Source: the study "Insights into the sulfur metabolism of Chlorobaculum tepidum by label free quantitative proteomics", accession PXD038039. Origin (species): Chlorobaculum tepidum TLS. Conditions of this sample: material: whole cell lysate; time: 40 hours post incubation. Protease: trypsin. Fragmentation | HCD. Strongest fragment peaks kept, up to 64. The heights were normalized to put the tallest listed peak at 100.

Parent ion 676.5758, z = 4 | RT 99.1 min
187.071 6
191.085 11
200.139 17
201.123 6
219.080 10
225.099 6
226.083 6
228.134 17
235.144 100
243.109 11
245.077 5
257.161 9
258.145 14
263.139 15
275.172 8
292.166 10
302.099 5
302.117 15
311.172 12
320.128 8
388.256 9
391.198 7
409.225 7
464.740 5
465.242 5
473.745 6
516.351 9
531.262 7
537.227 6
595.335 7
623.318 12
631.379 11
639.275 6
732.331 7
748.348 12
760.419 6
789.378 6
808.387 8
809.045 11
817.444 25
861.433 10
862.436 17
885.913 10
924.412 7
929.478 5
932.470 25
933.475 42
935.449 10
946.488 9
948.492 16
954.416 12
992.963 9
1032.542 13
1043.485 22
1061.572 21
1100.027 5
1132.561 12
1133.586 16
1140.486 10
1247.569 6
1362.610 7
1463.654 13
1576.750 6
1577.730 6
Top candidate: YVQNITDVGHLTDDADEGEDKIQK (prob. 99%)
Chemical formula: C114H179N31O45 | Error: +2.6 ppm | Matched intensity: 60% | Cleavages seen: 20 of 23 | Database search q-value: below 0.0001 | Taxon: Chlorobaculum tepidum | Precursor neutral mass: 2702.274 Da | Order not shown by the fragments: Y1-V2, G9-H10, Q23-K24
Peak assignments: {"275.172": "y2", "388.256": "y3", "516.351": "y4", "631.379": "y5", "760.419": "y6", "817.444": "y7", "409.225": "y7 2+", "946.488": "y8", "473.745": "y8 2+", "531.262": "y9 2+", "1132.561": "y10", "1247.569": "y11", "1362.610": "y12", "1463.654": "y13", "732.331": "y13 2+", "1576.750": "y14", "885.913": "y16 2+", "935.449": "y17 2+", "992.963": "y18 2+", "1043.485": "y19 2+", "1100.027": "y20 2+", "263.139": "b2", "391.198": "b3", "933.475": "b8", "257.161": "y2-H2O", "258.145": "y2-NH3", "464.740": "y8-H2O 2+", "235.144": "a2", "187.071": "internal DA", "200.139": "internal VQ-CO", "228.134": "internal VQ", "243.109": "internal QN", "245.077": "internal DE", "302.099": "internal DDA", "465.242": "y8-H2O 2+ iso1"}
Likely interfering peptide: SMTVALDDETIR/2 at m/z 675.83, with b2 219.080, b3 320.128, y6 748.348, y7 861.433, y8 932.470